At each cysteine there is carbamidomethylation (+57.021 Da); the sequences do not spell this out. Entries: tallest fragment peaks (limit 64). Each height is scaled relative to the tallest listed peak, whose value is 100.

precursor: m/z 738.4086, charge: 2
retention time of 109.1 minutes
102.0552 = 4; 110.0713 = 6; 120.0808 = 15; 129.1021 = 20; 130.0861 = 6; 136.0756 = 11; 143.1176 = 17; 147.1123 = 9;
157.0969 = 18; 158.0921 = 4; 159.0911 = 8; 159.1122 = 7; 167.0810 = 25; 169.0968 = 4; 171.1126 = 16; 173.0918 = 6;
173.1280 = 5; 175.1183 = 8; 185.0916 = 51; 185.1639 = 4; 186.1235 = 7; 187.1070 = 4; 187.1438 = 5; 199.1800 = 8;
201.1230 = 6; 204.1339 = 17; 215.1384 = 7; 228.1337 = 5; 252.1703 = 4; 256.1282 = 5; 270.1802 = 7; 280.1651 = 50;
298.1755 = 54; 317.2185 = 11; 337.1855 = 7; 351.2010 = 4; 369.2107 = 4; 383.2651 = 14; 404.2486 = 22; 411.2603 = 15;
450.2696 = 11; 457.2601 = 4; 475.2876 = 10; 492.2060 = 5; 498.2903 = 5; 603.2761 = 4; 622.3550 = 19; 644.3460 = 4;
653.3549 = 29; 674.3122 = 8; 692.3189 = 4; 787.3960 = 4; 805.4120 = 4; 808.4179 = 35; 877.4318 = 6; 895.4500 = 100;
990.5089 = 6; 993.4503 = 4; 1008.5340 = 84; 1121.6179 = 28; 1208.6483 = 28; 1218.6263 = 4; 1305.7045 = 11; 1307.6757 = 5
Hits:
- VAPSILSADFASLGK (0.99)
PTMs: none | Molecular formula: C67H110N16O21 | Calculated mass: 1474.8031 Da | Precursor error: -0.3 ppm | Matched intensity: 82% | Cleavages seen: 12 of 14 | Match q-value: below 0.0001 | Protein: Ribulose-phosphate 3-epimerase (rpe, A0ABN3Z9S5) | Species: Bacillus atrophaeus | Observed mass: 1474.803 Da | Stretches of unproven order: V1-A2, A8-D9
Matched peaks: 120.0808 -> immonium F; 129.1021 -> y1-H2O+; 130.0861 -> y1-NH3+; 143.1176 -> a2+; 147.1123 -> y1+; 157.0969 -> int PS-CO; 167.0810 -> int PS-H2O; 169.0968 -> int AP; 171.1126 -> b2+; 173.1280 -> int SI-CO; 185.0916 -> int PS; 186.1235 -> y2-H2O+; 187.1070 -> y2-NH3+; 201.1230 -> int SI; 204.1339 -> y2+; 256.1282 -> int APS; 280.1651 -> int PSI-H2O; 298.1755 -> int PSI; 317.2185 -> y3+; 337.1855 -> b4-H2O+; 369.2107 -> int APSI; 404.2486 -> y4+; 411.2603 -> int PSIL; 450.2696 -> b5-H2O+; 475.2876 -> y5+; 498.2903 -> int PSILS; 622.3550 -> y6+; 644.3460 -> y13-H2O++; 653.3549 -> y13++; 808.4179 -> y8+; 877.4318 -> y9-H2O+; 895.4500 -> y9+; 1008.5340 -> y10+; 1121.6179 -> y11+; 1208.6483 -> y12+; 1305.7045 -> y13+

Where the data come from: The sample was taken from Bacillus atrophaeus ATCC 9372. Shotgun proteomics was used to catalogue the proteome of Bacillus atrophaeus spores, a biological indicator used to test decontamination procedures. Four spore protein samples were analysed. The sample: strain: ATCC 9372; material: spores; extract: SDS-PAGE single band, trypsin digest. Digestion of the proteins employed trypsin. Mass spectrometer used: Q Exactive HF.